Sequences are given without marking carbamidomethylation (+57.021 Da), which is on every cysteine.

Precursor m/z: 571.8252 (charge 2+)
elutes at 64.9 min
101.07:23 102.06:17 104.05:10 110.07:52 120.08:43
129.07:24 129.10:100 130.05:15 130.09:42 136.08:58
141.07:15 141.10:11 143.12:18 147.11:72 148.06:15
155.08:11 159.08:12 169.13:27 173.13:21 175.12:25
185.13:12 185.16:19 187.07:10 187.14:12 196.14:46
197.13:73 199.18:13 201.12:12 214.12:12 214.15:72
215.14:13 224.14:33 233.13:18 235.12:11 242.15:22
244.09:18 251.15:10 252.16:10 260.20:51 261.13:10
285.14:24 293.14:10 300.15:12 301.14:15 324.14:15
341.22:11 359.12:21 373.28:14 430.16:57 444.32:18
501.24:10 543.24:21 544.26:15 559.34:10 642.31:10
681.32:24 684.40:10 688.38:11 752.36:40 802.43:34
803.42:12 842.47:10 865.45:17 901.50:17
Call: QLVNEDAIIK (confident, 99%)
Modified residues: none | Error: +1.4 ppm | Bond coverage: 8 of 9 | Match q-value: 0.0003 | Order not shown by the fragments: Q1-L2
Peak identities:
101.07:23(a1+) 102.06:17(immonium E) 104.05:10(?) 110.07:52(?) 120.08:43(?)
129.07:24(?) 129.10:100(y1-H2O+) 130.05:15(?) 130.09:42(y1-NH3+) 136.08:58(?)
141.07:15(?) 141.10:11(?) 143.12:18(?) 147.11:72(y1+) 148.06:15(?)
155.08:11(?) 159.08:12(?) 169.13:27(?) 173.13:21(?) 175.12:25(?)
185.13:12(?) 185.16:19(?) 187.07:10(?) 187.14:12(?) 196.14:46(?)
197.13:73(?) 199.18:13(?) 201.12:12(?) 214.12:12(?) 214.15:72(a2+)
215.14:13(?) 224.14:33(b2-H2O+) 233.13:18(?) 235.12:11(?) 242.15:22(b2+)
244.09:18(?) 251.15:10(?) 252.16:10(?) 260.20:51(y2+) 261.13:10(?)
285.14:24(?) 293.14:10(?) 300.15:12(int DAI) 301.14:15(?) 324.14:15(?)
341.22:11(b3+) 359.12:21(int NED) 373.28:14(y3+) 430.16:57(int NEDA) 444.32:18(y4+)
501.24:10(?) 543.24:21(?) 544.26:15(?) 559.34:10(y5+) 642.31:10(?)
681.32:24(b6-H2O+) 684.40:10(?) 688.38:11(y6+) 752.36:40(b7-H2O+) 802.43:34(y7+)
803.42:12(?) 842.47:10(?) 865.45:17(b8-H2O+) 901.50:17(y8+)

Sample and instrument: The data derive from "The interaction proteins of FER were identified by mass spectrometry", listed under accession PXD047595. The sample was prepared from Arabidopsis thaliana. Sample details: genotype: FER-GFP transgenic; treatment: FER-GFP pull-down. The sample was digested using trypsin. MS2 spectra: HCD, acquired on Q Exactive Plus.